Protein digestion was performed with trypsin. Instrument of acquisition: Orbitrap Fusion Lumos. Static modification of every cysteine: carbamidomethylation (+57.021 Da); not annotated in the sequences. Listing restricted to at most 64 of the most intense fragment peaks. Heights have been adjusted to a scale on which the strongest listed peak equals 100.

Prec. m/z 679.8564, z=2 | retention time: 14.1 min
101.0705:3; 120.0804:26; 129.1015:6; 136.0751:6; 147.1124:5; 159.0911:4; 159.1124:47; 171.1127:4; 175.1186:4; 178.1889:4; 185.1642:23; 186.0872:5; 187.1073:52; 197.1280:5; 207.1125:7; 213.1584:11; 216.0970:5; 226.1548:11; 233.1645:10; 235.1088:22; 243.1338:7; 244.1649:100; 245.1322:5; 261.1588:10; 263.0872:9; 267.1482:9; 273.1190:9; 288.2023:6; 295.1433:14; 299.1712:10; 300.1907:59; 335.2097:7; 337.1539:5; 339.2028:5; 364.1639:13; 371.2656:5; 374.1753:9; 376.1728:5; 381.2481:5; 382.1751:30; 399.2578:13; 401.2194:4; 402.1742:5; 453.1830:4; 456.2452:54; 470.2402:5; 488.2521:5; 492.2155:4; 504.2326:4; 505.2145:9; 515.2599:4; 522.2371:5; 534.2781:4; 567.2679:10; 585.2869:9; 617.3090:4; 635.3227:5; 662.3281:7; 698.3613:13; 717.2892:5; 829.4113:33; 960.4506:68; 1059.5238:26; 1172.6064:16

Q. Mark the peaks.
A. y(1) 147.1124; y(2) 244.1649; y(4) 456.2452; y(5) 585.2869; y(7) 829.4113; y(8) 960.4506; y(9) 1059.5238; y(10) 1172.6064; b(2) 187.1073; b(3) 300.1907; b(4) 399.2578; y(1)-H2O 129.1015; y(2)-H2O 226.1548; b(4)-H2O 381.2481; a(2) 159.1124; a(4) 371.2656; internal VL-CO 185.1642; internal VL 213.1584; internal LE 243.1338; internal ML 245.1322; internal MM 263.0872; internal MLE 374.1753; internal MML 376.1728; internal MMLE 505.2145

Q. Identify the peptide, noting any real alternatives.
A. SVLVMMLEPDPK (near certain)

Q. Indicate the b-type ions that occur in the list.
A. b2, b3 and b4.